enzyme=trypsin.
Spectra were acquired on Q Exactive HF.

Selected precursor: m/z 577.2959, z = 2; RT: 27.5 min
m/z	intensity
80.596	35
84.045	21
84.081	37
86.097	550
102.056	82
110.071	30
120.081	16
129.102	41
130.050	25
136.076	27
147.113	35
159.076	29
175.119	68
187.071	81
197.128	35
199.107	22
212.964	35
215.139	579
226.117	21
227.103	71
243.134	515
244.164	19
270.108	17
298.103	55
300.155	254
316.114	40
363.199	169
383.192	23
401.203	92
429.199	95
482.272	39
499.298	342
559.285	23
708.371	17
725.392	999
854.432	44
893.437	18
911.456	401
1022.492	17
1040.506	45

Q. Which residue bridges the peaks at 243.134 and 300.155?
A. Between the peaks lies a gap of 57.021, matching glycine (G), for which the residue mass is 57.021.

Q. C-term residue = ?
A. That is arginine (R).

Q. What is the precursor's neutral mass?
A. 1152.577 Da, i.e. (m/z − 1.00728) × 2.

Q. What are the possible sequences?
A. LEGEPEPQVR [0.99]

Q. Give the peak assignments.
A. imm. E-H2O = 84.045, imm. L/I = 86.097, imm. E = 102.056, int(EG-CO) = 159.076, y1 = 175.119, int(EG) = 187.071, int(EP-CO) = 199.107, a2 = 215.139, int(PQ) = 226.117, int(EP) = 227.103, b2 = 243.134, int(EGE-H2O) = 298.103, b3 = 300.155, int(EGE) = 316.114, y6²⁺ = 363.199, a4 = 401.203, b4 = 429.199, y4-NH3 = 482.272, y4 = 499.298, y6-NH3 = 708.371, y6 = 725.392, y7 = 854.432, y8-H2O = 893.437, y8 = 911.456, y9-H2O = 1022.492, y9 = 1040.506